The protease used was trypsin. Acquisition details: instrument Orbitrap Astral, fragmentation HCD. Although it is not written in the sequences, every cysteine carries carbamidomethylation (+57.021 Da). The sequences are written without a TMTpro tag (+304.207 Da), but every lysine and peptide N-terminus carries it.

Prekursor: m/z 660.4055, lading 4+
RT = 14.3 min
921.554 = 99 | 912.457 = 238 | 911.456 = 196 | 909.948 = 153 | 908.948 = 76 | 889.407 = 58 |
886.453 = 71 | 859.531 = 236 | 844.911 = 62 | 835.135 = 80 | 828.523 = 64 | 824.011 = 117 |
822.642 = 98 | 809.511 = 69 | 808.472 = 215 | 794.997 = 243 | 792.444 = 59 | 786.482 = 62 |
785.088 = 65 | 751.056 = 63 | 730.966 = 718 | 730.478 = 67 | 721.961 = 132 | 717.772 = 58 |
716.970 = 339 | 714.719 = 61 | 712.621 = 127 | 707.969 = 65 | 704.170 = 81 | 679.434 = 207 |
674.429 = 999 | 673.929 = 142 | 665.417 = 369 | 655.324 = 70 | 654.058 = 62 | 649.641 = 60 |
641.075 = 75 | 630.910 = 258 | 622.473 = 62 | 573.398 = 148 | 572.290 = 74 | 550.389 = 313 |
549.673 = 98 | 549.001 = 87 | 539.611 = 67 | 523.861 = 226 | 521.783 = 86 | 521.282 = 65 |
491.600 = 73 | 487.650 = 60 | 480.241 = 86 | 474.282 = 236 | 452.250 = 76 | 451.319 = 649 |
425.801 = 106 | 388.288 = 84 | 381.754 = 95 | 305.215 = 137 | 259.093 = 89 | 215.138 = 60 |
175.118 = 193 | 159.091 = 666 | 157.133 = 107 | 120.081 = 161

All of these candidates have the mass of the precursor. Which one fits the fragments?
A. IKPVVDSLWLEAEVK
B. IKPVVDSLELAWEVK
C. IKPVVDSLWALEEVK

The answer is C.

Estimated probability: 99%
Peak labels:
159.091 → imm W
259.093 → internal-EE
305.215 → whole tag
425.801 → b2^2
451.319 → y1
523.861 → b4^2
550.389 → y2
573.398 → b5^2
630.910 → b6^2
665.417 → b7-18^2
674.429 → b7^2
679.434 → y3
721.961 → b8-18^2
730.966 → b8^2
808.472 → y4
824.011 → b9^2
859.531 → b10^2
921.554 → y5